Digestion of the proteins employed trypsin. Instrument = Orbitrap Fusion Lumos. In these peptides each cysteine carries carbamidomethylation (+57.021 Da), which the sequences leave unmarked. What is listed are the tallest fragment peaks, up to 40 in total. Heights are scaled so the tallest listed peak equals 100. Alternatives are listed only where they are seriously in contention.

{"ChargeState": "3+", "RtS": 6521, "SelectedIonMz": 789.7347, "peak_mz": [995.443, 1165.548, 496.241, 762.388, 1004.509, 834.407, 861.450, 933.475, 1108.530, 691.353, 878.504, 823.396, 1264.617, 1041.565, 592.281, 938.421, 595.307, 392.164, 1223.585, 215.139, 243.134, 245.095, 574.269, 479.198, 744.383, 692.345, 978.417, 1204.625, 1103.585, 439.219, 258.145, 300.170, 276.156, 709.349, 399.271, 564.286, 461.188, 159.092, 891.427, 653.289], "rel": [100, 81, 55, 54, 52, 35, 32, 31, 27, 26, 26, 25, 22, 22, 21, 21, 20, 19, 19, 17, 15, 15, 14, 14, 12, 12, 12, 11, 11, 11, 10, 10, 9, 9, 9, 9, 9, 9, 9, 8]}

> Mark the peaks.
ion	m/z
a2	215.14
b2	243.13
int PM[+15.9949]	245.10
y2-H2O	258.15
y2	276.16
int PM[+15.9949]F	392.16
y3	439.22
int PM[+15.9949]FS	479.20
y4	496.24
y11-H2O²⁺	574.27
int PM[+15.9949]FSL	592.28
y5	595.31
int PM[+15.9949]FSLV	691.35
y6	709.35
y7	823.40
b7	834.41
b8	933.48
y8	938.42
y9-NH3	978.42
y9	995.44
b9	1004.51
b10	1103.59
y10	1108.53
y11	1165.55
y12	1264.62

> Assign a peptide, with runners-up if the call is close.
LEPM[+15.9949]FSLVAVVGLGDNNVGYEK
Reliability: 99%

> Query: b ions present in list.
b2, b7, b8, b9 and b10.

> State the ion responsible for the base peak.
The ion at m/z 995.443 is y9, corresponding to the last 9 residues (GDNNVGYEK), charge 1+.